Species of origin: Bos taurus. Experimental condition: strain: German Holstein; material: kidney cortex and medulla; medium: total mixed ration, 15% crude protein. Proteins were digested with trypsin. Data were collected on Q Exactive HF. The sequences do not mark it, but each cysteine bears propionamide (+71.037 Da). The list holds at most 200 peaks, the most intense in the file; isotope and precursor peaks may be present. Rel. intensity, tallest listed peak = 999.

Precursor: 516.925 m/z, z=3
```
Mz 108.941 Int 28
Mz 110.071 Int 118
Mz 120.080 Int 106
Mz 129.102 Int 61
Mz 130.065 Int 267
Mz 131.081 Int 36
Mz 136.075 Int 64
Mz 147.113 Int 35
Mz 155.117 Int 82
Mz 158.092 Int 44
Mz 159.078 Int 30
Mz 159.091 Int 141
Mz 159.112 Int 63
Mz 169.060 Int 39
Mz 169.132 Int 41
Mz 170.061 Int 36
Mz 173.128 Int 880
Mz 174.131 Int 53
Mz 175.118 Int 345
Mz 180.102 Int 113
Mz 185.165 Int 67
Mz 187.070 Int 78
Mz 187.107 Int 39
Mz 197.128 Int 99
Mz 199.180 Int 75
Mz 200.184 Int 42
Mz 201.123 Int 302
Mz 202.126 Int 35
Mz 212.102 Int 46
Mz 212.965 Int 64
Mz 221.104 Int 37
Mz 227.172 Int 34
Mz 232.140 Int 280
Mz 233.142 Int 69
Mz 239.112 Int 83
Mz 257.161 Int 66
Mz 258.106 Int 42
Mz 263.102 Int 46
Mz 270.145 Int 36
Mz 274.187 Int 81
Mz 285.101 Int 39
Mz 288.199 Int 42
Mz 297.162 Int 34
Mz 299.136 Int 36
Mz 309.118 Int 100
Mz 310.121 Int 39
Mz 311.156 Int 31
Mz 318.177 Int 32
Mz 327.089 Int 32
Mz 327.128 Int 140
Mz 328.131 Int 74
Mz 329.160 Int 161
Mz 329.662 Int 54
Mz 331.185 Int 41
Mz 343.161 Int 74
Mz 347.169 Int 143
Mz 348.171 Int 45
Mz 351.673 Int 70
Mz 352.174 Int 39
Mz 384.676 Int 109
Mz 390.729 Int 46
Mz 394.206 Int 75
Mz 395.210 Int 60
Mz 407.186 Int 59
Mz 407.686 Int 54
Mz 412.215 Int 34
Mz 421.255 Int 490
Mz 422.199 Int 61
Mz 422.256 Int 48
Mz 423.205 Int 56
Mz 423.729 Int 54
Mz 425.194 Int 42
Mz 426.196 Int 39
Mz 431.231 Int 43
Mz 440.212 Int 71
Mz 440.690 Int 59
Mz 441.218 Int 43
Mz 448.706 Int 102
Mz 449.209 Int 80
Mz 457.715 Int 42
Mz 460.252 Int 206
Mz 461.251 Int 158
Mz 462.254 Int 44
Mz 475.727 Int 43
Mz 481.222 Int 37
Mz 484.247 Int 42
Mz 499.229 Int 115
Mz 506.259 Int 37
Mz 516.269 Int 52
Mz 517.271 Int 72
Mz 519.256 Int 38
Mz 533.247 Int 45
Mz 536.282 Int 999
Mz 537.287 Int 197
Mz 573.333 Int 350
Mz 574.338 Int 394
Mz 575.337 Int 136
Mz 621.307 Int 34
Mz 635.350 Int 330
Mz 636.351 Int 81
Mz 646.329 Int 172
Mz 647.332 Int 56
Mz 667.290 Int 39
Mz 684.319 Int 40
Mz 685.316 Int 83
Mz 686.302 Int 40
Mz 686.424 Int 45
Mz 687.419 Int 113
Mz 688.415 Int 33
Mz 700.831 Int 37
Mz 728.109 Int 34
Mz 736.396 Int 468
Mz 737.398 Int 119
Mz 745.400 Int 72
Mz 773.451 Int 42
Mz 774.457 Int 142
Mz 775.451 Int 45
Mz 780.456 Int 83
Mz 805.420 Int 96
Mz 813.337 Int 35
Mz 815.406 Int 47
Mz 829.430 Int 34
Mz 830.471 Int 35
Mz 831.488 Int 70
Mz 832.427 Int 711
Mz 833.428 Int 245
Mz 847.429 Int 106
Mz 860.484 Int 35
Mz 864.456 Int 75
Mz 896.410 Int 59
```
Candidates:
- LM(ox)HTWQTVDFVR (0.99)
Modifications: oxidation on M2 | Chemical formula: C70H105N19O19S | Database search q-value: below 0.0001 | From protein: Inositol oxygenase (MIOX, A7MBE4) | Location: 46-57 | Observed mass: 1547.753 Da
What each peak is: 536.28 is y4 | 421.26 is y3 | 736.40 is y6 | 175.12 is y1 | 635.35 is y5 | 537.29 is y4 isotope | 159.09 is W immonium | 737.40 is y6 isotope | 110.07 is H immonium | 499.23 is b4 | 120.08 is F immonium | 847.43 is y7-NH3 | 448.71 is b7-H2O^2 | 197.13 is b2-CH4SO | 685.32 is b5 | 274.19 is y2 | 636.35 is y5 isotope | 449.21 is b7-H2O^2 isotope | 864.46 is y7 | 343.16 is b5^2 | 257.16 is y2-NH3 | 407.19 is b6^2 | 896.41 is b7-H2O | 407.69 is b6^2 isotope | 423.73 is y7-H2O^2 | 422.26 is y3 isotope | 158.09 is y1-NH3 | 425.19 is int(HTW) | 457.72 is b7^2 | 519.26 is y4-NH3 | 481.22 is b4-H2O | 318.18 is y5^2
Probable co-eluting peptide: EGASILLDGR (2+), giving 187.07 is b2 | 232.14 is y2 | 258.11 is b3 | 347.17 is y3 | 460.25 is y4 | 573.33 is y5 | 773.45 is y7